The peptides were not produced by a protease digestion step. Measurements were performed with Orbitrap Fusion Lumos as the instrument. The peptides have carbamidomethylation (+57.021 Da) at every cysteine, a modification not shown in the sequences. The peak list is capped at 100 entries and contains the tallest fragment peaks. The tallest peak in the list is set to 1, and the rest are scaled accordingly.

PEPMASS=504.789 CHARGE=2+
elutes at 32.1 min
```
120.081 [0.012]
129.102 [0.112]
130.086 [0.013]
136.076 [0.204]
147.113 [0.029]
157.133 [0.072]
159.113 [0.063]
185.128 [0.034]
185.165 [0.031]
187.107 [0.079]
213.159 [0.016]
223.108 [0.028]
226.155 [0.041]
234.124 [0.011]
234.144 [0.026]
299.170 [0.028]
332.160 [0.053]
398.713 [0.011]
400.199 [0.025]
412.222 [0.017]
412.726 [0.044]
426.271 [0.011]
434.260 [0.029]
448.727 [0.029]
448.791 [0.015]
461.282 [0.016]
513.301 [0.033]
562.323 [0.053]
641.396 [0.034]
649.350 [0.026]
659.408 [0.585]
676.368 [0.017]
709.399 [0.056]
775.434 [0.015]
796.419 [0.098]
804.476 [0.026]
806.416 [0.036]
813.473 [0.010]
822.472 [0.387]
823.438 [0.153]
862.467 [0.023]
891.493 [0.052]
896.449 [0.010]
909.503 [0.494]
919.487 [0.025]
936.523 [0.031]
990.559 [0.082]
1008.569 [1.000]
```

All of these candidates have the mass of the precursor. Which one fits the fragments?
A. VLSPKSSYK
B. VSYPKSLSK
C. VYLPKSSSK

The answer is B. Count of matched b and y ions: 7 for A, 9 for B and 5 for C.

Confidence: near certain, 99%
Fragment matches: 129.102 [y1-H2O], 130.086 [y1-NH3], 136.076 [imm(Y)], 147.113 [y1], 159.113 [a2], 187.107 [b2], 226.155 [PK internal], 234.144 [y2], 332.160 [b3-H2O], 426.271 [PKSL internal], 434.260 [y4], 513.301 [PKSLS internal], 641.396 [y6-H2O], 659.408 [y6], 775.434 [b7], 822.472 [y7], 862.467 [b8], 891.493 [y8-H2O], 909.503 [y8], 1008.569 [p]